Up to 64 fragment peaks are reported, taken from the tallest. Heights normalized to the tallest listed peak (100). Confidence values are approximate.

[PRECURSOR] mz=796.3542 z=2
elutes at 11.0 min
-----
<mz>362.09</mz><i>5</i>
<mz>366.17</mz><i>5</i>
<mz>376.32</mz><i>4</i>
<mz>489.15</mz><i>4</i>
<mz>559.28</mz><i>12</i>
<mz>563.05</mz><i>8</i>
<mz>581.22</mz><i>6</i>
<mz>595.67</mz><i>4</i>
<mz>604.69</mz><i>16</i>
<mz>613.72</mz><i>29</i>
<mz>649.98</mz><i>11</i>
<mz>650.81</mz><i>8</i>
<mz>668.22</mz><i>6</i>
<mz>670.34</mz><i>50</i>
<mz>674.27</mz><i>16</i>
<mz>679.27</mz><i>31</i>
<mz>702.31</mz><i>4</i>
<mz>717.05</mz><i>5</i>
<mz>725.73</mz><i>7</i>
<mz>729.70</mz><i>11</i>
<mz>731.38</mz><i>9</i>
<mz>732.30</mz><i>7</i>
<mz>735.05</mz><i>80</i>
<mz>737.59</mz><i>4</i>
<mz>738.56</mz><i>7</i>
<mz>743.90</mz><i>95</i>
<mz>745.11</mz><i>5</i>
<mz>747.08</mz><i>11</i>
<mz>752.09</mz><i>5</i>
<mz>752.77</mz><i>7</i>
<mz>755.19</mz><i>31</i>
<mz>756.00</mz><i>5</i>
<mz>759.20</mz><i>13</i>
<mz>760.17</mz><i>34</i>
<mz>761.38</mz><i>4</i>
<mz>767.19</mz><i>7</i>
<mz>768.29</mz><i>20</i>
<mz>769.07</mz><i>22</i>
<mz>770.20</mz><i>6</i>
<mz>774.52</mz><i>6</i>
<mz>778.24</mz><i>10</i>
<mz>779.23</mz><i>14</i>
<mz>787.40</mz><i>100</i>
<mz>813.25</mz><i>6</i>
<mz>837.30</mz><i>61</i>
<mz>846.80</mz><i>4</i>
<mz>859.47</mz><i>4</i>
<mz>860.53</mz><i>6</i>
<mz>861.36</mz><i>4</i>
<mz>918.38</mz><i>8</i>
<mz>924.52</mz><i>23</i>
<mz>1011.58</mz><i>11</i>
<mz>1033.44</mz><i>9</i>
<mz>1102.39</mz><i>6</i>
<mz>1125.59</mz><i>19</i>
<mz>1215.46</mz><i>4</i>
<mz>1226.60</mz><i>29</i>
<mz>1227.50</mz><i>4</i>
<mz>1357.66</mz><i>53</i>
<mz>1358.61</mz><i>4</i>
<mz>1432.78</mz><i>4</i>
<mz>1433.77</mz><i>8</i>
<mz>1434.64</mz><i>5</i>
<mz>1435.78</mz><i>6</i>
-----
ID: (tmt)-DTLDYSSNTMES
Estimated confidence: high
PTMs: a TMT 6/10/11-plex tag on the N-terminus
Molecular formula: C62[13C]4H103N14[15N]O28S
Intensity explained: 39%
Cleavages seen: 8 of 11
Observed mass: 1590.694 Da
Cleavage: one end was not made by the enzyme
Residues the ladder does not order: D1-L3, E11-S12
Peak annotations: 366.17 y3; 559.28 b3; 581.22 y5; 668.22 y6; 674.27 b4; 755.19 y7; 756.00 y7+i; 787.40 precursor-H2O²⁺; 837.30 b5; 918.38 y8; 924.52 b6; 1011.58 b7; 1033.44 y9; 1125.59 b8; 1226.60 b9; 1227.50 b9+i; 1357.66 b10; 1358.61 b10+i

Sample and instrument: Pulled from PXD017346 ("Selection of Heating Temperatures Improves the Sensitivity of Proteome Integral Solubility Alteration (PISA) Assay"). The sample derives from Homo sapiens. Sample details: material: cell line lysate. Proteins were proteolysed with trypsin. These are CID spectra acquired on Orbitrap Fusion. MS2 resolution: low (0.5 m/z tolerance).